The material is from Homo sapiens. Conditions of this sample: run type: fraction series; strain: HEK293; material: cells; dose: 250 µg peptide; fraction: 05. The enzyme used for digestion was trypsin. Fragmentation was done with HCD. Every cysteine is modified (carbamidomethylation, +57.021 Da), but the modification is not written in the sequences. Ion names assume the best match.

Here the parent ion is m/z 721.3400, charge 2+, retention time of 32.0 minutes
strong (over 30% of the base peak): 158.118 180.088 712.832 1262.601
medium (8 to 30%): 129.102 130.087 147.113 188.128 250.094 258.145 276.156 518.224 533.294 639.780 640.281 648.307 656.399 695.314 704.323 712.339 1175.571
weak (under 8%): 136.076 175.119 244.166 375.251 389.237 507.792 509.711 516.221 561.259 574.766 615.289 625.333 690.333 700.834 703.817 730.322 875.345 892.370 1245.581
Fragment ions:
mz,ion
147.113,y1+ +K
276.156,y2+ +E
389.237,y3+ +L
533.294,y5+ +GS
1175.571,y10+
1262.601,y11+ +S
129.102,y1-H2O+
130.087,y1-NH3+
258.145,y2-H2O+
1245.581,y11-NH3+
574.766,b10-H2O++
712.339,precursor-H2O++
712.832,precursor-NH3++
516.221,internal-SQYH
136.076,immonium Y
Top candidate: (ac)-HSQYHVDGSLEK (high)
Mods: acetylation on the N-terminus; Explained intensity: 43%; Bond coverage: 6 of 11; Protein: Serine/threonine-protein phosphatase PGAM5, mitochondrial (PGAM5, Q96HS1); Species: Homo sapiens; Order taken from the database: Q3-D7, G8-S9